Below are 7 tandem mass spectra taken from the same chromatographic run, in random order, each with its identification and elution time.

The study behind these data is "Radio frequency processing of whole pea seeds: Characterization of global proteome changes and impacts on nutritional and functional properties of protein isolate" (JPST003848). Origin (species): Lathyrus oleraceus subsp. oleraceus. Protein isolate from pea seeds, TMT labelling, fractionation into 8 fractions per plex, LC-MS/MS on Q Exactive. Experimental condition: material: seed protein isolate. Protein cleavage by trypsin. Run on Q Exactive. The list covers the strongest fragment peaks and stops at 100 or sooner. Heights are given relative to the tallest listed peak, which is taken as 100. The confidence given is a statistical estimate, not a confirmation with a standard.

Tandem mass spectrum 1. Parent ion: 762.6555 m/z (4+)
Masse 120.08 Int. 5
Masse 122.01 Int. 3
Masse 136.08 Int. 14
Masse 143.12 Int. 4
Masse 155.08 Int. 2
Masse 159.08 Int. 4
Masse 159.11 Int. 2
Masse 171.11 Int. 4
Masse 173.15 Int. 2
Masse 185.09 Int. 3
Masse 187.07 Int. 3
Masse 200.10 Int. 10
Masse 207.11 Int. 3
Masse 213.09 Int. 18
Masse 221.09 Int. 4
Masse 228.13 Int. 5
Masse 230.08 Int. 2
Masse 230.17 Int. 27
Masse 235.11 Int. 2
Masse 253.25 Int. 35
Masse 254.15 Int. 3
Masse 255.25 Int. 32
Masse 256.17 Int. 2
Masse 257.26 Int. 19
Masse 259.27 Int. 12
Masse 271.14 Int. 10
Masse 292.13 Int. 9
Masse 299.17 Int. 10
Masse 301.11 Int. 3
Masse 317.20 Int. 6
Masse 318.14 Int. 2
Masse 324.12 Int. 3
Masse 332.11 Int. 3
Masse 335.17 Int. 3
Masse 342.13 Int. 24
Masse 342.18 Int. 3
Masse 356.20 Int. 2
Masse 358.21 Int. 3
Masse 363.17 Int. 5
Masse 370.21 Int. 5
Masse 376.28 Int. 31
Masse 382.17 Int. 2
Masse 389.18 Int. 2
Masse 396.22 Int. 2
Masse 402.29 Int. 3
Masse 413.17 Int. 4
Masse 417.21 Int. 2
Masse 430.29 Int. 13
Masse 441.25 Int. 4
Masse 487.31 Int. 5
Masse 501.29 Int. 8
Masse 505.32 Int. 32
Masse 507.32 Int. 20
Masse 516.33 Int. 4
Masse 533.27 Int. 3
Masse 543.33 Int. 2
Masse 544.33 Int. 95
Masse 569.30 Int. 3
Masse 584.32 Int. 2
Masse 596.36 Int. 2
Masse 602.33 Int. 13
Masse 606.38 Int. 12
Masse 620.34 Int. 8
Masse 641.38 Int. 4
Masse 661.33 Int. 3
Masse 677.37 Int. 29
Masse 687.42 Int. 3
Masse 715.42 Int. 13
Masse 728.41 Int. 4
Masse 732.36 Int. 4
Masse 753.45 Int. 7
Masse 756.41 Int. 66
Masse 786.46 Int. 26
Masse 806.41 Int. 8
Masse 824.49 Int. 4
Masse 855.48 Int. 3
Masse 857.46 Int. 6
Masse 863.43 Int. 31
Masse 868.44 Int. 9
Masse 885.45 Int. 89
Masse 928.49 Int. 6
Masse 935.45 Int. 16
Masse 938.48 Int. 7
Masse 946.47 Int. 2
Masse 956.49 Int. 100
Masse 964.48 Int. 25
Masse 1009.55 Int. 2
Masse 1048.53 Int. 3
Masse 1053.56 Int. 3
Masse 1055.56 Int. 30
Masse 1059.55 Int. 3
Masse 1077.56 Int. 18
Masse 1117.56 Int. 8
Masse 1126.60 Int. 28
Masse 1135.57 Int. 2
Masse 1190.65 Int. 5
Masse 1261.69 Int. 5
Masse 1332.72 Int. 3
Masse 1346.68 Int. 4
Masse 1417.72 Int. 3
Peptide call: (tmt)-SINPDEAVAYGAAVQAAILTGEGDEK(tmt), probability 99%
Peak labels: 136.08 is imm Y | 143.12 is AV-CO internal | 159.08 is TG internal | 171.11 is AV internal | 185.09 is PD-CO internal | 187.07 is GE internal | 200.10 is QA internal | 207.11 is AY-CO internal | 213.09 is PD internal | 221.09 is YG internal | 228.13 is IN internal | 230.17 is whole tag | 235.11 is AY internal | 256.17 is AAI internal | 271.14 is QAA internal | 292.13 is AYG internal | 299.17 is AVQ internal | 317.20 is b(1) | 324.12 is PDE-H2O internal | 342.13 is PDE internal | 363.17 is AYGA internal | 376.28 is y(1) | 402.29 is a(2) | 413.17 is PDEA internal | 430.29 is b(2) | 487.31 is y(2)-H2O | 505.32 is y(2) | 516.33 is a(3) | 544.33 is b(3) | 602.33 is y(3)-H2O | 620.34 is y(3) | 641.38 is b(4) | 677.37 is y(4) | 728.41 is a(5) | 756.41 is b(5) | 806.41 is y(5) | 857.46 is a(6) | 863.43 is y(6) | 885.45 is b(6) | 928.49 is a(7) | 938.48 is b(7)-H2O | 946.47 is y(7)-H2O | 956.49 is b(7) | 964.48 is y(7) | 1055.56 is b(8) | 1059.55 is y(8)-H2O | 1077.56 is y(8) | 1126.60 is b(9) | 1190.65 is y(9) | 1261.69 is y(10) | 1332.72 is y(11) | 1346.68 is b(11) | 1417.72 is b(12)
Eluted at 85.5 min

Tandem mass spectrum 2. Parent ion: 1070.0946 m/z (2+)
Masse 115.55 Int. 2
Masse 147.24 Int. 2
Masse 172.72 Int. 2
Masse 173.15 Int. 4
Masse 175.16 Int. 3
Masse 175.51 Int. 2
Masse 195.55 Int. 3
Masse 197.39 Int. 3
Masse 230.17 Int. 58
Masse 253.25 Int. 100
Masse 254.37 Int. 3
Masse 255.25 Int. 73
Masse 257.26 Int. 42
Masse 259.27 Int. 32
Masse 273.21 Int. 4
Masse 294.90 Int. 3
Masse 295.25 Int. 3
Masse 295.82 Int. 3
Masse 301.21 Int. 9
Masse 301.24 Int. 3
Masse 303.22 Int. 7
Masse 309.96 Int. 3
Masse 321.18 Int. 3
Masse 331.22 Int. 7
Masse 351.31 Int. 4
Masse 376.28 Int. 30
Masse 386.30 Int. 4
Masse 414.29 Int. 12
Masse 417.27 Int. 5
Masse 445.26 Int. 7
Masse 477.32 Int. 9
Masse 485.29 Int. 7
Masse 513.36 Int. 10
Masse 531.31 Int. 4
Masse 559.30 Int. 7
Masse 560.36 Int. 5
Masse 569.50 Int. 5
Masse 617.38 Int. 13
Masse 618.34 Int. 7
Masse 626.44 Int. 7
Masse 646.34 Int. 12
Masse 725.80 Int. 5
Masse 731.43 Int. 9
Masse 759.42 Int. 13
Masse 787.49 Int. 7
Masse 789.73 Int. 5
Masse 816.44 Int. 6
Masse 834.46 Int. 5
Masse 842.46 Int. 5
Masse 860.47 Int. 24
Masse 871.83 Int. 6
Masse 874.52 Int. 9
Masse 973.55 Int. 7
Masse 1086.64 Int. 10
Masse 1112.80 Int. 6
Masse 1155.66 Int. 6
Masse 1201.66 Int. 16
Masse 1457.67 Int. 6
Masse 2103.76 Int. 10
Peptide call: (tmt)-TNNSLTIIDSGIGM(ox)TK(tmt), probability 99%
Peak labels: 230.17 is whole tag | 303.22 is a(1) | 331.22 is b(1) | 376.28 is y(1) | 417.27 is a(2) | 445.26 is b(2) | 477.32 is y(2) | 531.31 is a(3) | 559.30 is b(3) | 560.36 is y(3)-CH4SO | 617.38 is y(4)-CH4SO | 618.34 is a(4) | 646.34 is b(4) | 731.43 is a(5) | 759.42 is b(5) | 787.49 is y(6)-CH4SO | 834.46 is y(6)-NH3 | 842.46 is b(6)-H2O | 860.47 is b(6) | 874.52 is y(7)-CH4SO | 973.55 is b(7) | 1086.64 is b(8) | 1201.66 is b(9)
Eluted at 59.4 min

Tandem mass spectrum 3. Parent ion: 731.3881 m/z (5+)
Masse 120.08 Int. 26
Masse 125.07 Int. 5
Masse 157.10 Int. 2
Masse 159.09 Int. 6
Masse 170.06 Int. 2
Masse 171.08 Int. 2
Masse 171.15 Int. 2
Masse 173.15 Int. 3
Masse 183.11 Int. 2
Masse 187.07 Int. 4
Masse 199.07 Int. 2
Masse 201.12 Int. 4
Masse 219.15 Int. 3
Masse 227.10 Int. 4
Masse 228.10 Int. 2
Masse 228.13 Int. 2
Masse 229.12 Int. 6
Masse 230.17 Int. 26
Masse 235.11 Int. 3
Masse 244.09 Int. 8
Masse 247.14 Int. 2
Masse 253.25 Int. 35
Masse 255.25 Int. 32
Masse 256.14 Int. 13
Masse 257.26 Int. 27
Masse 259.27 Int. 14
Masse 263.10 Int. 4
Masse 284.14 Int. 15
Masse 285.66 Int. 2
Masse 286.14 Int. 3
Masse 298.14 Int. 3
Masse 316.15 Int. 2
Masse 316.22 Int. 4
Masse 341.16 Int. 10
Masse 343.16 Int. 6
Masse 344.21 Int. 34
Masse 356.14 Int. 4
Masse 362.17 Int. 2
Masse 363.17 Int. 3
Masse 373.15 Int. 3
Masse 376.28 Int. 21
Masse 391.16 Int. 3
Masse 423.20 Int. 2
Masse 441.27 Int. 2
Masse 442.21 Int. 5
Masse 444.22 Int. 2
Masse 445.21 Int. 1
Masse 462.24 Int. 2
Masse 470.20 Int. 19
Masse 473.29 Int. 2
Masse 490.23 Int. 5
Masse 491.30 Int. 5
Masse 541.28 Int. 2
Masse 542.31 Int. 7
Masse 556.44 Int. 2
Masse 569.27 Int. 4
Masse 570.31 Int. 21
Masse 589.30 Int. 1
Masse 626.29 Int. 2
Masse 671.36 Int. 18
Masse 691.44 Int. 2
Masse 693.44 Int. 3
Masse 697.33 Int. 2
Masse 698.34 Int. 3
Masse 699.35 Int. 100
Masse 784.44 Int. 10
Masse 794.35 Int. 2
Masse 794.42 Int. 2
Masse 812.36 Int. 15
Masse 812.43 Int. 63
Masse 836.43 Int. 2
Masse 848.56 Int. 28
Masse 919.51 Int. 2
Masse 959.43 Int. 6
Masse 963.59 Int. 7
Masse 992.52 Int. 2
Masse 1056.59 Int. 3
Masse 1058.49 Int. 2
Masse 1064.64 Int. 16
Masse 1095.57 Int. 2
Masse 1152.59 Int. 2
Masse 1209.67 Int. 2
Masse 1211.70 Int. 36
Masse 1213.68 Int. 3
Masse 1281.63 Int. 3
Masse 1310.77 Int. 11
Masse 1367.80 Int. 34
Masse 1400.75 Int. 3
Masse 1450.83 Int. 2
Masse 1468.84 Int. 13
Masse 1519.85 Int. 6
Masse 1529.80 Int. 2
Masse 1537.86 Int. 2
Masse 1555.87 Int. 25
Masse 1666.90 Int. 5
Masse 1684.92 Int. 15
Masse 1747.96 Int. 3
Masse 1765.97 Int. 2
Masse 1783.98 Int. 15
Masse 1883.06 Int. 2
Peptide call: (tmt)-NPEEIPWGEVGADFVVESTGVFTDK(tmt)DK(tmt), probability 99%
Peak labels: 120.08 is imm F | 157.10 is VG internal | 159.09 is imm W | 187.07 is GE internal | 201.12 is EV-CO internal | 219.15 is FV-CO internal | 227.10 is PE internal | 228.13 is VGA internal | 229.12 is EV internal | 230.17 is whole tag | 235.11 is DF-CO internal | 244.09 is GAD internal | 247.14 is FV internal | 256.14 is PW-CO internal | 263.10 is DF internal | 284.14 is PW internal | 286.14 is GEV internal | 298.14 is VES-H2O internal | 316.15 is VES internal | 316.22 is a(1) | 341.16 is PWG internal | 343.16 is GEVG internal | 344.21 is b(1) | 356.14 is PEE internal | 362.17 is DFV internal | 373.15 is WGE internal | 376.28 is y(1) | 391.16 is GADF internal | 441.27 is b(2) | 470.20 is PWGE internal | 473.29 is y(2)-H2O | 491.30 is y(2) | 542.31 is a(3) | 569.27 is PWGEV internal | 570.31 is b(3) | 626.29 is PWGEVG internal | 671.36 is a(4) | 699.35 is b(4) | 784.44 is a(5) | 794.42 is b(5)-H2O | 812.43 is b(5) | 848.56 is y(3) | 963.59 is y(4) | 1064.64 is y(5) | 1095.57 is b(7) | 1152.59 is b(8) | 1211.70 is y(6) | 1281.63 is b(9) | 1310.77 is y(7) | 1367.80 is y(8) | 1450.83 is y(9)-H2O | 1468.84 is y(9) | 1537.86 is y(10)-H2O | 1555.87 is y(10) | 1666.90 is y(11)-H2O | 1684.92 is y(11) | 1765.97 is y(12)-H2O | 1783.98 is y(12) | 1883.06 is y(13)
Eluted at 88.4 min

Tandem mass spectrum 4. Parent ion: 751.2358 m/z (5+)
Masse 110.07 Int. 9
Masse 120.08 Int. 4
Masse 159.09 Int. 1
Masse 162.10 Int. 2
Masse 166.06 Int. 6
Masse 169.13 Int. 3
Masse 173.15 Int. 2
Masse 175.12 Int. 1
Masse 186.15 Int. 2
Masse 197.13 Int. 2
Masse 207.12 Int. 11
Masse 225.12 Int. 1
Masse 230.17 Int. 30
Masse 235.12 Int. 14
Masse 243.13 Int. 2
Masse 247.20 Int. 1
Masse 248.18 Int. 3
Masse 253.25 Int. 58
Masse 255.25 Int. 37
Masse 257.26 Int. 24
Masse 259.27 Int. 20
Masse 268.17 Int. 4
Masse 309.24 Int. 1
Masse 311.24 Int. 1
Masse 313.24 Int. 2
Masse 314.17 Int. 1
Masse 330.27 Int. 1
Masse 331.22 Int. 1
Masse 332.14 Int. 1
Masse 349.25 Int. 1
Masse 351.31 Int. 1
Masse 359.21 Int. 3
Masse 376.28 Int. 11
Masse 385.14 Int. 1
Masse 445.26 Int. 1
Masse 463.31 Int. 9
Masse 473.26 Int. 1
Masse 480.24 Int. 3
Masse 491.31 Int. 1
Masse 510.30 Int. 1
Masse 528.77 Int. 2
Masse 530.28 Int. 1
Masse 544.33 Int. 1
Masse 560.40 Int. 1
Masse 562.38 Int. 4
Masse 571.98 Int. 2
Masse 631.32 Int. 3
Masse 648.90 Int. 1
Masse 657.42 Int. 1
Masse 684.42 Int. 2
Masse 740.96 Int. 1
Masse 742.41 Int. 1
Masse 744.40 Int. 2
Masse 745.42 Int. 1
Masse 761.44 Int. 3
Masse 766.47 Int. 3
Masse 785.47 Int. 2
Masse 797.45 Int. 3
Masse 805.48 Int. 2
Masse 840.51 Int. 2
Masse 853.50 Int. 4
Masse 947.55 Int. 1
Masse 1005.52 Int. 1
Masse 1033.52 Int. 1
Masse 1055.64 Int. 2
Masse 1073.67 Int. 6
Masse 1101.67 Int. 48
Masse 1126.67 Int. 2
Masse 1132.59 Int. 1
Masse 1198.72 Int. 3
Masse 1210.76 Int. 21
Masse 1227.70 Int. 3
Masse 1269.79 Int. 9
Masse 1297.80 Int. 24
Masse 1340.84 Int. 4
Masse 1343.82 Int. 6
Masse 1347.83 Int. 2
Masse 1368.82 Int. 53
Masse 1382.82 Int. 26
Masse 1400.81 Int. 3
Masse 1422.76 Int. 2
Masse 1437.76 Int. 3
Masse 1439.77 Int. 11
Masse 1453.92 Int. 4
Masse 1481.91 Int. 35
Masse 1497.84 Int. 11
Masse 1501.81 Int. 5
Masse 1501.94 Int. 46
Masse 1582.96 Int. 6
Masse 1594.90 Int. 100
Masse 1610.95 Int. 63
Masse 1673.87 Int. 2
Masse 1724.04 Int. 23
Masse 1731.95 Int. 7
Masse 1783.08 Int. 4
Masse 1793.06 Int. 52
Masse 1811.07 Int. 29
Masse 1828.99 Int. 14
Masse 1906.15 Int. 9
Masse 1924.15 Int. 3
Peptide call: (tmt)-ENGTLK(tmt)PVAIELSLPHPDGDK(tmt)SGFVSK(tmt), probability 99%
Peak labels: 110.07 is imm H | 120.08 is imm F | 169.13 is PV-CO internal | 197.13 is PV internal | 207.12 is PH-CO internal | 225.12 is IE-H2O internal | 230.17 is whole tag | 235.12 is PH internal | 243.13 is IE internal | 268.17 is PVA internal | 314.17 is AIE internal | 331.22 is a(1) | 359.21 is b(1) | 376.28 is y(1) | 385.14 is PDGD internal | 445.26 is a(2) | 463.31 is y(2) | 473.26 is b(2) | 510.30 is PVAIE internal | 530.28 is b(3) | 562.38 is y(3) | 631.32 is b(4) | 744.40 is b(5) | 766.47 is y(5) | 853.50 is y(6) | 1073.67 is a(6) | 1101.67 is b(6) | 1198.72 is b(7) | 1210.76 is y(7) | 1269.79 is a(8) | 1297.80 is b(8) | 1340.84 is a(9) | 1368.82 is b(9) | 1382.82 is y(9) | 1453.92 is a(10) | 1481.91 is b(10) | 1497.84 is y(10) | 1582.96 is a(11) | 1594.90 is y(11) | 1610.95 is b(11) | 1724.04 is b(12) | 1731.95 is y(12) | 1783.08 is a(13) | 1793.06 is b(13)-H2O | 1811.07 is b(13) | 1828.99 is y(13) | 1906.15 is b(14)-H2O | 1924.15 is b(14)
Eluted at 65.3 min

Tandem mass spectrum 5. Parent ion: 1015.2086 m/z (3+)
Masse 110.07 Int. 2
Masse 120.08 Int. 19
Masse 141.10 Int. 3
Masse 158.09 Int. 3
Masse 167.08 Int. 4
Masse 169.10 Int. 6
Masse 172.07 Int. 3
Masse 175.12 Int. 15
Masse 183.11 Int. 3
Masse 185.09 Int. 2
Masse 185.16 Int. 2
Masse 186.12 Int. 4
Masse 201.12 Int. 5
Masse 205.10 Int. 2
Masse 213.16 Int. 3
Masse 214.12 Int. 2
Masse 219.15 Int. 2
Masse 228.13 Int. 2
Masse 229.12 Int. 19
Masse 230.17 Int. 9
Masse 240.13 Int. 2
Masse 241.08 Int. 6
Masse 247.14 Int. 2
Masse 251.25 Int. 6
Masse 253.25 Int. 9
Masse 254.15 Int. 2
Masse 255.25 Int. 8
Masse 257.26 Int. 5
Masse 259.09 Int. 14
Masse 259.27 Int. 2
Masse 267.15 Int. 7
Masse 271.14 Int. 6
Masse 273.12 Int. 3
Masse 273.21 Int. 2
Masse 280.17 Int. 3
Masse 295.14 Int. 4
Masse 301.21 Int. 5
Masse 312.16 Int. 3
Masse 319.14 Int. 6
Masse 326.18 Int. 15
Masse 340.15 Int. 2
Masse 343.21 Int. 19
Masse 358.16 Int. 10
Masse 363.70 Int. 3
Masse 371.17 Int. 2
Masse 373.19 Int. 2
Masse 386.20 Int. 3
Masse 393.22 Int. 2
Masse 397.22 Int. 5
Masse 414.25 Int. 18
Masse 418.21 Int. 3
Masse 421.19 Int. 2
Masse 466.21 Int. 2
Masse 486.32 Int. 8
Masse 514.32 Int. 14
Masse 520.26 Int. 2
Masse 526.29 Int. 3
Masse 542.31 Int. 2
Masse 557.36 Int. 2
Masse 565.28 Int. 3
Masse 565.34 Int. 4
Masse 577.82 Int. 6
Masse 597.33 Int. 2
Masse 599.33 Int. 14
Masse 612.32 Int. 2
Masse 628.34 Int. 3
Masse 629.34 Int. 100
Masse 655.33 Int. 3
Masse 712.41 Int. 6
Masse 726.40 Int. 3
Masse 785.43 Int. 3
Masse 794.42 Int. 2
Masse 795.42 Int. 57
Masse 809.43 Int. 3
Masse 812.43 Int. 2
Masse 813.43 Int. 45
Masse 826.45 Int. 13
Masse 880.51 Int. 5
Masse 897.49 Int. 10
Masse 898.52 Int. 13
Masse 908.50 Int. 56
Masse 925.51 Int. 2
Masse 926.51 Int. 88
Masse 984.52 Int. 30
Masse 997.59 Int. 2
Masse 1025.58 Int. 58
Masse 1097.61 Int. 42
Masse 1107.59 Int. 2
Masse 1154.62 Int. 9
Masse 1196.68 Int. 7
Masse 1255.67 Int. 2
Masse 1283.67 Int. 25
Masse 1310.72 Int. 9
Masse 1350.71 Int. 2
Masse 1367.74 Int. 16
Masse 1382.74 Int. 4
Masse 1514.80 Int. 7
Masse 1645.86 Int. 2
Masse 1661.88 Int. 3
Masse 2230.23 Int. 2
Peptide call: (tmt)-ANVDPSLVEEVFFGNVLSANLGQAPAR, probability 99%
Peak labels: 120.08 is imm F | 141.10 is AP-CO internal | 158.09 is y(1)-NH3 | 167.08 is PS-H2O internal | 169.10 is AP internal | 172.07 is GN internal | 175.12 is y(1) | 183.11 is SL-H2O internal | 185.09 is PS internal | 185.16 is LV-CO internal | 186.12 is NV-CO internal | 201.12 is SL internal | 205.10 is FG internal | 213.16 is LV internal | 214.12 is NV internal | 219.15 is VF-CO internal | 228.13 is NL internal | 229.12 is VE internal | 230.17 is whole tag | 240.13 is APA internal | 241.08 is EE-H2O internal | 247.14 is VF internal | 259.09 is EE internal | 267.15 is FF-CO internal | 271.14 is GNV internal | 273.12 is SAN internal | 273.21 is a(1) | 295.14 is FF internal | 301.21 is b(1) | 312.16 is VDP internal | 319.14 is FGN internal | 326.18 is y(3)-NH3 | 340.15 is VEE-H2O internal | 343.21 is y(3) | 358.16 is VEE internal | 386.20 is LSAN internal | 397.22 is y(4)-NH3 | 414.25 is y(4) | 418.21 is FGNV internal | 466.21 is FFGN internal | 486.32 is a(3) | 514.32 is b(3) | 526.29 is PSLVE internal | 542.31 is y(5) | 599.33 is y(6) | 612.32 is b(4)-NH3 | 629.34 is b(4) | 655.33 is PSLVEE internal | 712.41 is y(7) | 726.40 is b(5) | 785.43 is a(6) | 795.42 is b(6)-H2O | 809.43 is y(8)-NH3 | 813.43 is b(6) | 826.45 is y(8) | 897.49 is y(9) | 898.52 is a(7) | 908.50 is b(7)-H2O | 926.51 is b(7) | 984.52 is y(10) | 997.59 is a(8) | 1025.58 is b(8) | 1097.61 is y(11) | 1154.62 is b(9) | 1196.68 is y(12) | 1255.67 is a(10) | 1283.67 is b(10) | 1310.72 is y(13) | 1350.71 is y(14)-NH3 | 1367.74 is y(14) | 1382.74 is b(11) | 1514.80 is y(15) | 1661.88 is y(16)
Eluted at 100.1 min

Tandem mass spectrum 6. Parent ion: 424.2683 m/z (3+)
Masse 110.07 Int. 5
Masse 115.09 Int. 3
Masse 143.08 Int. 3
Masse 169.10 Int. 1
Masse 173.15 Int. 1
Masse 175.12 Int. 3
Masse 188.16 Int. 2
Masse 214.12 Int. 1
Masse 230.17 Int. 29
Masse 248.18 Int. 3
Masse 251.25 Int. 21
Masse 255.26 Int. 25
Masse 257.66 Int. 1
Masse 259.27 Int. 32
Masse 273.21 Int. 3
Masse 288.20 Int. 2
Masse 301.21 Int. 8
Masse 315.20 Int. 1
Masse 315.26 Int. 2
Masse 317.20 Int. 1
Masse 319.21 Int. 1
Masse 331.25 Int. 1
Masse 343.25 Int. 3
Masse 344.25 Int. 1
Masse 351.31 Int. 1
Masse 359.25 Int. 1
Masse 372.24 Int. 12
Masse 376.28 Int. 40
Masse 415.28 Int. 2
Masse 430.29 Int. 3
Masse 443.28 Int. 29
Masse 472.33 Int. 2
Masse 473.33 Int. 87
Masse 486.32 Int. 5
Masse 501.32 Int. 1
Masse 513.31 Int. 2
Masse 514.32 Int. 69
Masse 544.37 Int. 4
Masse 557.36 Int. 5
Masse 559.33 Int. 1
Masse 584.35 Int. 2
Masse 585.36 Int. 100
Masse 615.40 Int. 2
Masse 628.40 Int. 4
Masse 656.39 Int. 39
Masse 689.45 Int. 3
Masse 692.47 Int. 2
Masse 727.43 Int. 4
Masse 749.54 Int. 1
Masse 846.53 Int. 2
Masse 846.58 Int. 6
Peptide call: (tmt)-AAAAAAAAPK(tmt), probability 99%
Peak labels: 115.09 is AA-CO internal | 143.08 is AA internal | 169.10 is AP internal | 214.12 is AAA internal | 230.17 is whole tag | 273.21 is a(1) | 301.21 is b(1) | 344.25 is a(2) | 359.25 is y(1)-NH3 | 372.24 is b(2) | 376.28 is y(1) | 415.28 is a(3) | 443.28 is b(3) | 473.33 is y(2) | 486.32 is a(4) | 514.32 is b(4) | 544.37 is y(3) | 557.36 is a(5) | 585.36 is b(5) | 615.40 is y(4) | 628.40 is a(6) | 656.39 is b(6) | 727.43 is b(7)
Eluted at 31.9 min

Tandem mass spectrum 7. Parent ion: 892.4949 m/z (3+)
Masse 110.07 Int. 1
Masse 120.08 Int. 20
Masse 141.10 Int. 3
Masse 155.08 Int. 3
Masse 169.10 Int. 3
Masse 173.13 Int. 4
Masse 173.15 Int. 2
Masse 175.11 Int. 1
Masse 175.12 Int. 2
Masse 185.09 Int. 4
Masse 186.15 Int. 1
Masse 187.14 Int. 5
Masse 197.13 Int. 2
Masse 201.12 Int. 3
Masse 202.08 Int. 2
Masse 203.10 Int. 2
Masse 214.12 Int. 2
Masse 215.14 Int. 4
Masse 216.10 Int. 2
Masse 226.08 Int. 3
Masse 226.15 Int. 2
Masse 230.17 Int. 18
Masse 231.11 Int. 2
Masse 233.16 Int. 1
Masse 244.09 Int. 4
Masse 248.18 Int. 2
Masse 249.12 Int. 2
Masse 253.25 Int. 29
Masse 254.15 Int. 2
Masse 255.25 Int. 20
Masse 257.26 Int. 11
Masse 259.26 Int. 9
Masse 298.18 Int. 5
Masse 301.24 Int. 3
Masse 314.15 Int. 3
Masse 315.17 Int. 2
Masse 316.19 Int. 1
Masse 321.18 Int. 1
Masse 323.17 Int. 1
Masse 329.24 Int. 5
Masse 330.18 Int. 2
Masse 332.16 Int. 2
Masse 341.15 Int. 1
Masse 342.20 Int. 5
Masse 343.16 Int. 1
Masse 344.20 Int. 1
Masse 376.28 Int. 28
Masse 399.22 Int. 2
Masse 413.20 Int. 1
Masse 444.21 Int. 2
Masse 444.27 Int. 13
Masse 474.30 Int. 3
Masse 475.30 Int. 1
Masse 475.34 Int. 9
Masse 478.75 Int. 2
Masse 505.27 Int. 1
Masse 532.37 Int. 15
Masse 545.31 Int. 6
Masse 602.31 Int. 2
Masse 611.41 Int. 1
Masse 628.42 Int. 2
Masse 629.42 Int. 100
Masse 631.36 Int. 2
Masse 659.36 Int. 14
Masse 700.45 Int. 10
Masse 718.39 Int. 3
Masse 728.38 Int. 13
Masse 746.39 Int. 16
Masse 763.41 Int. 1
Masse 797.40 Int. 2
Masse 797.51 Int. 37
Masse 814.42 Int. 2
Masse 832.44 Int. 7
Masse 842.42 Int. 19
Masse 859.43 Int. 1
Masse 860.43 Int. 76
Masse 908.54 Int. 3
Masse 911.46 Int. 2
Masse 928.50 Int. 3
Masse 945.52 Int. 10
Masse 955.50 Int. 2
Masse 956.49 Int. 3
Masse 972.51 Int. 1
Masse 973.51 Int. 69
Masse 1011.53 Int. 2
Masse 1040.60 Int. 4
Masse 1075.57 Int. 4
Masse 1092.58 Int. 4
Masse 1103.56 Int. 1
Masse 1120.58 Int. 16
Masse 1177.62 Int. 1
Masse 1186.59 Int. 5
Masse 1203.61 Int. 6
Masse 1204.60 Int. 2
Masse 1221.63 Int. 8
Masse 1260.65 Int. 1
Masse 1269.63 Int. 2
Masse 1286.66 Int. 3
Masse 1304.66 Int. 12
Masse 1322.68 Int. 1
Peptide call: (tmt)-VDTNSNLFTTITVNEPAPGVK(tmt), probability 99%
Peak labels: 120.08 is imm F | 141.10 is PA-CO internal | 155.08 is PG internal | 169.10 is PA internal | 173.13 is TV-CO internal | 175.11 is TT-CO internal | 185.09 is TT-H2O internal | 187.14 is TI-CO internal | 197.13 is TI-H2O internal | 201.12 is TV internal | 202.08 is NS internal | 203.10 is TT internal | 214.12 is VN internal | 215.14 is TI internal | 216.10 is TN internal | 226.08 is NE-H2O internal | 230.17 is whole tag | 231.11 is FT-H2O internal | 244.09 is NE internal | 249.12 is FT internal | 254.15 is PGV internal | 298.18 is TTI-H2O internal | 301.24 is a(1) | 315.17 is SNL internal | 316.19 is TTI internal | 323.17 is PAPG internal | 329.24 is b(1) | 341.15 is NEP internal | 343.16 is VNE internal | 376.28 is y(1) | 444.21 is TVNE internal | 444.27 is b(2) | 475.34 is y(2) | 532.37 is y(3) | 545.31 is b(3) | 611.41 is y(4)-H2O | 629.42 is y(4) | 631.36 is a(4) | 659.36 is b(4) | 700.45 is y(5) | 718.39 is a(5) | 728.38 is b(5)-H2O | 746.39 is b(5) | 797.51 is y(6) | 832.44 is a(6) | 842.42 is b(6)-H2O | 860.43 is b(6) | 945.52 is a(7) | 955.50 is b(7)-H2O | 956.49 is b(7)-NH3 | 973.51 is b(7) | 1040.60 is y(8) | 1092.58 is a(8) | 1103.56 is b(8)-NH3 | 1120.58 is b(8) | 1203.61 is b(9)-H2O | 1204.60 is b(9)-NH3 | 1221.63 is b(9) | 1304.66 is b(10)-H2O | 1322.68 is b(10)
Eluted at 72.7 min